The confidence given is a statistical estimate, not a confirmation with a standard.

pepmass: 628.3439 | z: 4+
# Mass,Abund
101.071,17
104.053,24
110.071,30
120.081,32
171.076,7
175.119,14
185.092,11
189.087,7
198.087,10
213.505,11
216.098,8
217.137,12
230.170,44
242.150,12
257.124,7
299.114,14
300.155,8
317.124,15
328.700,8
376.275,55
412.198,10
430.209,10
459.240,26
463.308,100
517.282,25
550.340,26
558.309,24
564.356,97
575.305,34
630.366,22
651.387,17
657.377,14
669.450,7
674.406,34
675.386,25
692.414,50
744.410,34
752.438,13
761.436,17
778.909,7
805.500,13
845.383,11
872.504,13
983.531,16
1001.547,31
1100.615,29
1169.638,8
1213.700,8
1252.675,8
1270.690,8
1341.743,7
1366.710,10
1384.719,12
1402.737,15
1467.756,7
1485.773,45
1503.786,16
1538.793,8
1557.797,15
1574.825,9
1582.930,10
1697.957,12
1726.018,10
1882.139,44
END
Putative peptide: SAELNK[TMT6plex]EVSTNTAMIQTSK[TMT6plex] 99%
Mods: a TMT 6/10/11-plex tag on K6 and a TMT 6/10/11-plex tag on K19
Chemical formula: C100[13C]8H186N26[15N]2O37S
Share of listed intensity explained: 56%
Cleavages seen: 11 of 18
Neutral mass: 2509.346 Da
Residues whose order the peaks leave open: S1-K6, S9-N11
Annotation:
mz,ion
376.275,y1
463.308,y2
564.356,y3
692.414,y4
805.500,y5
872.504,b6
1001.547,b7
1100.615,b8
1402.737,b11
1503.786,b12
1574.825,b13
674.406,y4-H2O
675.386,y4-NH3
983.531,b7-H2O
1169.638,b9-H2O
1270.690,b10-H2O
1384.719,b11-H2O
1485.773,b12-H2O
1557.797,b13-NH3
778.909,b13-H2O^2
171.076,int(ST-H2O)
189.087,int(ST)
198.087,int(TN-H2O)
216.098,int(TN)
242.150,int(IQ)
101.071,Imm-Q
104.053,Imm-M
230.170,whole tag

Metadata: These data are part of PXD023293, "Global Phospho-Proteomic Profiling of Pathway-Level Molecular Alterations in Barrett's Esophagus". This sample is of Homo sapiens origin. The protease here was trypsin. Tandem mass spectra were obtained on Q Exactive HF-X. Charge deconvolution was applied to those fragments whose charge was readable.